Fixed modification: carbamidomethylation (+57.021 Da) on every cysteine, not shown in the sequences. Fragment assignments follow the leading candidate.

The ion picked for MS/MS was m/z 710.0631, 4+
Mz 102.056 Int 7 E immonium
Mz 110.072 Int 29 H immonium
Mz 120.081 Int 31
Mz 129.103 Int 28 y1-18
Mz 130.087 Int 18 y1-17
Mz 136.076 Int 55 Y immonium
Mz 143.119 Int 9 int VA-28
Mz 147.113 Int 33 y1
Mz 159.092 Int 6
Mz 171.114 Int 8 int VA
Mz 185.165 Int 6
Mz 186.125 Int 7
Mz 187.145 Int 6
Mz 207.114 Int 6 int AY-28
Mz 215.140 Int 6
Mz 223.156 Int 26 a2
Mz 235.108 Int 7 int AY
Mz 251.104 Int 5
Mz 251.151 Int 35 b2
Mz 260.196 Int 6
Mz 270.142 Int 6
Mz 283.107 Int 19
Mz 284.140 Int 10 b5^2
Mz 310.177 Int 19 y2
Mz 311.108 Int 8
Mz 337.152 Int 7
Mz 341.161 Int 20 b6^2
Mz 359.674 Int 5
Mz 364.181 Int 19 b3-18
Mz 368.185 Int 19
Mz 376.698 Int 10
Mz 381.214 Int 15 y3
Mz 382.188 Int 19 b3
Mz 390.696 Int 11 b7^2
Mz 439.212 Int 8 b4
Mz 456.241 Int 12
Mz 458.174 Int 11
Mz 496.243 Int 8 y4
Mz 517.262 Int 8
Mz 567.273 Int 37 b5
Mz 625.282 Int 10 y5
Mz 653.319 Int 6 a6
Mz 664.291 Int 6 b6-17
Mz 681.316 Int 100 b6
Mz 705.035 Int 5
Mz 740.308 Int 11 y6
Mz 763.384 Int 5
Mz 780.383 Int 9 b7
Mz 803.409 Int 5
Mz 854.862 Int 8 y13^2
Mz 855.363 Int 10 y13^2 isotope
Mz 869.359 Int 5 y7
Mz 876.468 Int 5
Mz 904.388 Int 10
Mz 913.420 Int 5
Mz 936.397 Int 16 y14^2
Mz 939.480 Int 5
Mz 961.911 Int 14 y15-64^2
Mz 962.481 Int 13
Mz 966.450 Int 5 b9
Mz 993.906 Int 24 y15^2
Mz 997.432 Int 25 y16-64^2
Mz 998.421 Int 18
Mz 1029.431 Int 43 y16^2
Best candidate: HIMGQNVADYMRYLM(+15.99)EEDEDAYK (70%) or HIMGQNVADYM(+15.99)RYLMEEDEDAYK (25%)
Organism: Homo sapiens

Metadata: The sample was sourced from Homo sapiens. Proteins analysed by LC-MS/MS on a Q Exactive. The sample: method: Q Exactive, LC-MS/MS. Proteins were subjected to digestion with trypsin. The technique used to fragment the peptides was HCD.